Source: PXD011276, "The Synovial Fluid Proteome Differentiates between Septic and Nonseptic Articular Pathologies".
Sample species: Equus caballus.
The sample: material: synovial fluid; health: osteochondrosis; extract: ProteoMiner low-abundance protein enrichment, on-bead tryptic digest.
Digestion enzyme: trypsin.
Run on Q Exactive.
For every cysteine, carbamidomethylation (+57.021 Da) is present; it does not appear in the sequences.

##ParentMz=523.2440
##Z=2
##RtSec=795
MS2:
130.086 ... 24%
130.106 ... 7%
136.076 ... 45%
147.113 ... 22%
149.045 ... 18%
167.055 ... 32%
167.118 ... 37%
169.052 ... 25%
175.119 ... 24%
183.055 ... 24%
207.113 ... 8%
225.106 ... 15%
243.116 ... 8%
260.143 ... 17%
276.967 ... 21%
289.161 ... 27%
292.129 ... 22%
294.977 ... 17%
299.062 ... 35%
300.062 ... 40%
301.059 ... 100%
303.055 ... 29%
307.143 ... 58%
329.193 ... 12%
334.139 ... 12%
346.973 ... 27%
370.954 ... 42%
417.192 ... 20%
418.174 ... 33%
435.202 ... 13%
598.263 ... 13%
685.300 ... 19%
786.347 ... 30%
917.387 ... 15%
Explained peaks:
- 307.143: y2
- 136.076: immonium Y
- 418.174: y3-NH3
- 786.347: y6
- 130.086: y1-NH3
- 147.113: y1
- 417.192: y3-H2O
- 685.300: y5
- 260.143: b2
- 917.387: y7
- 598.263: y4
- 435.202: y3
- 243.116: b2-NH3
Suggested sequence: KMTSYQCK
How sure: firm
Mods: only the fixed ones; Formula: C43H72N12O14S2; Calculated mass: 1044.4732 Da; From protein: Ribonuclease 4 (RNASE4, F7ATC2); Protein positions: 61-68; Organism: Equus caballus; Precursor neutral mass: 1044.473 Da; Order not fixed by the main ion series: none